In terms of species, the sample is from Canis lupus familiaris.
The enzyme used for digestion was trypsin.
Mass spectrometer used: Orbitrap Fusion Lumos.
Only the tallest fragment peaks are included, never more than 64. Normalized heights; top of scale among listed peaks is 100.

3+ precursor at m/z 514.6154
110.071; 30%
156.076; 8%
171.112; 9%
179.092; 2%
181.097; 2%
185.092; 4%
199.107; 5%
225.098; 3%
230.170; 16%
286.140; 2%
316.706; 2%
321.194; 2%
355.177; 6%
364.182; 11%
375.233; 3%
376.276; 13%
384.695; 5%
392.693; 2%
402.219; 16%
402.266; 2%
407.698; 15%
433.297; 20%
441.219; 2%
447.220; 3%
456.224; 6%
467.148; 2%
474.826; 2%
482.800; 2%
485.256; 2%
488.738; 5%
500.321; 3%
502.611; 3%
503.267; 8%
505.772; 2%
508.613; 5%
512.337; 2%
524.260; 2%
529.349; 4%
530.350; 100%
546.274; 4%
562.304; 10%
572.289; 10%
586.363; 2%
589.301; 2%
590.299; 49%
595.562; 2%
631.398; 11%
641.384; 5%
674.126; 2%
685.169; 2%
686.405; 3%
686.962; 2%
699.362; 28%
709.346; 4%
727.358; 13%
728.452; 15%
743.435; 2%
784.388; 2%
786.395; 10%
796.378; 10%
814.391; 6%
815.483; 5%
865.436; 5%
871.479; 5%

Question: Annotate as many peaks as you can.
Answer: Imm-H at 110.071 | PT-CO internal at 171.112 | PT-H2O internal at 181.097 | SP internal at 185.092 | PT internal at 199.107 | SH internal at 225.098 | tag ion at 230.170 | SPT internal at 286.140 | b5-H2O++ at 355.177 | b5++ at 364.182 | y1 at 376.276 | b2 at 402.219 | b6++ at 407.698 | y2 at 433.297 | b7-H2O++ at 447.220 | b7++ at 456.224 | b3-H2O at 485.256 | b3 at 503.267 | precursor-H2O+++ at 508.613 | y3-H2O at 512.337 | y3 at 530.350 | b9-H2O++ at 546.274 | y9-NH3++ at 562.304 | b4-H2O at 572.289 | b4 at 590.299 | y4 at 631.398 | a5 at 699.362 | b5-H2O at 709.346 | b5 at 727.358 | y5 at 728.452 | a6 at 786.395 | b6-H2O at 796.378 | b6 at 814.391 | y6 at 815.483

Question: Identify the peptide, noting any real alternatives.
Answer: (tmt)-GDTSHSPTPGK(tmt) [high, 99%]